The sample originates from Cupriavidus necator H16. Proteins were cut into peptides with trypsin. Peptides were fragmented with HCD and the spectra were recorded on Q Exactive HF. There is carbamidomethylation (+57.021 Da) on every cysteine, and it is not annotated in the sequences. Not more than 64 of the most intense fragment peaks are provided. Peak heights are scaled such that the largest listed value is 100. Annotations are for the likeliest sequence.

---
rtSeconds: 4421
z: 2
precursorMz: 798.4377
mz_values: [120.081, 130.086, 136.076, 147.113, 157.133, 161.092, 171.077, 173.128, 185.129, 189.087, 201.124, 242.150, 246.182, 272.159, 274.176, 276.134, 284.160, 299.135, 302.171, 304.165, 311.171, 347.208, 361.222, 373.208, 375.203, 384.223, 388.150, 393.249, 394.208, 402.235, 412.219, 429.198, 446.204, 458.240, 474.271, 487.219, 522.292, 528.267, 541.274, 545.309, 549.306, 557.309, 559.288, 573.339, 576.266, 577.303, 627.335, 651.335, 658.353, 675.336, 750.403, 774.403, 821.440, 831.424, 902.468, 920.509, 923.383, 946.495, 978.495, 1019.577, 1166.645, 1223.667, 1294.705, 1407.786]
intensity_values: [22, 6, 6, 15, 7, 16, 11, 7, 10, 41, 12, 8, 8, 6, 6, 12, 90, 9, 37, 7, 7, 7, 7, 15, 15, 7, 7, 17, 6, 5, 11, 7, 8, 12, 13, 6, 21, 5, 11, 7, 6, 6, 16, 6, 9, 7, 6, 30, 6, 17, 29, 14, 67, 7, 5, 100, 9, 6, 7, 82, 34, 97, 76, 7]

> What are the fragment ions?
147.113 is y1, 246.182 is y2, 393.249 is y3, 522.292 is y4, 651.335 is y5, 750.403 is y6, 821.440 is y7, 920.509 is y8, 1019.577 is y9, 1166.645 is y10, 1223.667 is y11, 1294.705 is y12, 1407.786 is y13, 189.087 is b2, 302.171 is b3, 373.208 is b4, 577.303 is b6, 130.086 is y1-NH3, 171.077 is b2-H2O, 284.160 is b3-H2O, 412.219 is b5-H2O, 559.288 is b6-H2O, 658.353 is b7-H2O, 161.092 is a2, 274.176 is a3, 549.306 is a6, 157.133 is internal IA-CO, 173.128 is internal SI-CO, 185.129 is internal IA, 201.124 is internal SI, 242.150 is internal IAG, 272.159 is internal SIA, 276.134 is internal AGF, 304.165 is internal GFV, 375.203 is internal AGFV, 429.198 is internal AVEE, 120.081 is F immonium

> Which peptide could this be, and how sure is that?
1. TSIAGFVVAVEEFVK	99%

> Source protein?
Succinyl-diaminopimelate desuccinylase (dapE, Q0KA02), residues 110 to 124.

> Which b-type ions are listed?
b2, b3, b4 and b6.

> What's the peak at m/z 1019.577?
At m/z 1019.577: y9, corresponding to the last 9 residues (VVAVEEFVK), charge 1+.

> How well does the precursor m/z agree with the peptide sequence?
The expected m/z is 798.4376, making the error +0.1 ppm.